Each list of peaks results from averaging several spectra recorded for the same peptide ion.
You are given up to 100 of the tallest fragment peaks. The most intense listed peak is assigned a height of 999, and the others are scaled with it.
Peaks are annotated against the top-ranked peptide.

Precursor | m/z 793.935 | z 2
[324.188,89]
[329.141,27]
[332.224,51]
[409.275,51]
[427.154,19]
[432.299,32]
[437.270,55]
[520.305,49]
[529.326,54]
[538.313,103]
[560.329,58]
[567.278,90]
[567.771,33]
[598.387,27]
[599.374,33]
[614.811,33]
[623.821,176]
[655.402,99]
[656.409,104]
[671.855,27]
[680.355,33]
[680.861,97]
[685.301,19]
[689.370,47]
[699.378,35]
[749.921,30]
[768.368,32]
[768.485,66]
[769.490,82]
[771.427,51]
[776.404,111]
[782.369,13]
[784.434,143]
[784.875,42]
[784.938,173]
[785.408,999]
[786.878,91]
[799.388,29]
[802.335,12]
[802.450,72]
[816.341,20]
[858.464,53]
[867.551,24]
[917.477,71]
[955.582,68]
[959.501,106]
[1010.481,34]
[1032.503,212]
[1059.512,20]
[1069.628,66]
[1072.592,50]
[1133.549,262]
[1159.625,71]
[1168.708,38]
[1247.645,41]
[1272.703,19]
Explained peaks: 332.22 y3, 560.33 y5, 689.37 y6, 802.45 y7, 917.48 y8, 1032.50 y9, 1133.55 y10, 567.28 y10 2+, 623.82 y11 2+, 680.36 y12 2+, 784.43 y7-H2O, 614.81 y11-H2O 2+, 671.86 y12-NH3 2+, 324.19 b3-NH3, 437.27 b4-NH3, 538.31 b5-NH3, 768.37 b7-NH3, 1010.48 b9-NH3, 567.77 y10 2+ 13C
Proposed sequence: QVILTDDIEEVGKK
Confidence in the match: very strong
Other candidates: n/a
Molecular formula: C69H119N17O25 | Theoretical neutral mass: 1585.8563 Da | Intensity explained: 36% | Backbone bonds with an ion: 9 of 13

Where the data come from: The sample was taken from Zea mays. Fragmented by CID.